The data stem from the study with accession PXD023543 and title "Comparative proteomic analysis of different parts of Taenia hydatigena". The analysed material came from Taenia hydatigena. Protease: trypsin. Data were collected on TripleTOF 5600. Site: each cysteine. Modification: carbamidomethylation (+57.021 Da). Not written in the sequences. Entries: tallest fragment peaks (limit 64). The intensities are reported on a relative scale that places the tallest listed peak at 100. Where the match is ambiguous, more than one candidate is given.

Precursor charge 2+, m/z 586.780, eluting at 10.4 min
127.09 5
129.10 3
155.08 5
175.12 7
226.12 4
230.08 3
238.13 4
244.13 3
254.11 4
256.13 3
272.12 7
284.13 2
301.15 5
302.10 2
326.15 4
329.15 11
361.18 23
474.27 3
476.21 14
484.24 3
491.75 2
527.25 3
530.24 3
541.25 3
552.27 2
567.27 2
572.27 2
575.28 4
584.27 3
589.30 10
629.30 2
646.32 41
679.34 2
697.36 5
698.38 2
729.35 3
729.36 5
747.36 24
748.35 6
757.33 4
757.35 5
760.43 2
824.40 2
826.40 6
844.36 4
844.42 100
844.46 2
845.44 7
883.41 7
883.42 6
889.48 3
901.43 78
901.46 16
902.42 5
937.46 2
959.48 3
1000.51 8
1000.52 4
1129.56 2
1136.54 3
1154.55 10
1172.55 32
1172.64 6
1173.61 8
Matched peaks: 175.12: y1; 361.18: y3; 476.21: y4; 589.30: y5; 646.32: y6; 747.36: y7; 844.42: y8; 901.43: y9; 1000.51: y10; 272.12: b3; 329.15: b4; 527.25: b6; 584.27: b7; 697.36: b8; 572.27: y5-NH3; 629.30: y6-NH3; 729.35: y7-H2O; 826.40: y8-H2O; 883.42: y9-H2O; 491.75: y10-H2O++; 254.11: b3-H2O; 679.34: b8-H2O; 301.15: a4; 1172.55: parent; 127.09: int. GP-CO; 155.08: int. GP; 256.13: int. GPT; 484.24: int. PTGLD
Match: GDVGPTGLDGER, firm
Modifications: none
Backbone bonds with an ion: 9 of 11
Protein match: VWFC domain-containing protein (TASK_LOCUS7280, A0A0R3W9W3)
Order not fixed by the main ion series: G1-D2, G10-E11